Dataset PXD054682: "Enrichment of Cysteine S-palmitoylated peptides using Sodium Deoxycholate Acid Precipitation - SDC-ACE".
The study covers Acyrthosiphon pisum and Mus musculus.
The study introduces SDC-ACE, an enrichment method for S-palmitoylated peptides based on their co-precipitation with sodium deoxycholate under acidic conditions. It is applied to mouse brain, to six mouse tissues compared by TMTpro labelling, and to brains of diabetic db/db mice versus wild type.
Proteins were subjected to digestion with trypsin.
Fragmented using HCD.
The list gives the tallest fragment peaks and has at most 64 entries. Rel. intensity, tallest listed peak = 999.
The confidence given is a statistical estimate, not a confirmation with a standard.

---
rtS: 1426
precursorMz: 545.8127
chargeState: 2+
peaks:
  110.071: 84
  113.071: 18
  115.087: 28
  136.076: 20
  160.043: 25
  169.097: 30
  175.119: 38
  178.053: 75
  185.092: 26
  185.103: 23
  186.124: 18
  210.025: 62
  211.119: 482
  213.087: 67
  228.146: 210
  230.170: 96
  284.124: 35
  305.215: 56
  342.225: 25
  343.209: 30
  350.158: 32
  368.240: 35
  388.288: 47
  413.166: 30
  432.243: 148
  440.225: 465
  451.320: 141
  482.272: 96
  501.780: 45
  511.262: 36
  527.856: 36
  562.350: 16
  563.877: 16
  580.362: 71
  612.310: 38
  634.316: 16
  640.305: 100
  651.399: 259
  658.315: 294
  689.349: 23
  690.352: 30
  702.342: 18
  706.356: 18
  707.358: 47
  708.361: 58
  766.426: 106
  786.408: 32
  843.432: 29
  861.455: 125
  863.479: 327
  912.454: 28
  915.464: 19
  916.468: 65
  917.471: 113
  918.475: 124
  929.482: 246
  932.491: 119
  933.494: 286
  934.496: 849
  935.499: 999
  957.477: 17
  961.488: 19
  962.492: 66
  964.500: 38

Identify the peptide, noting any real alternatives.
ARPDAEK[+304.2071]
How sure: near certain, 98%

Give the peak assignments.
  211.119 b2-NH3
  228.146 b2
  284.124 internal-PDA
  305.215 intact tag
  413.166 internal-PDAE
  432.243 y5 2+
  440.225 b4
  451.320 y1
  501.780 y6-NH3 2+
  511.262 b5
  562.350 y2-H2O
  580.362 y2
  612.310 a6
  640.305 b6
  651.399 y3
  766.426 y4
  863.479 y5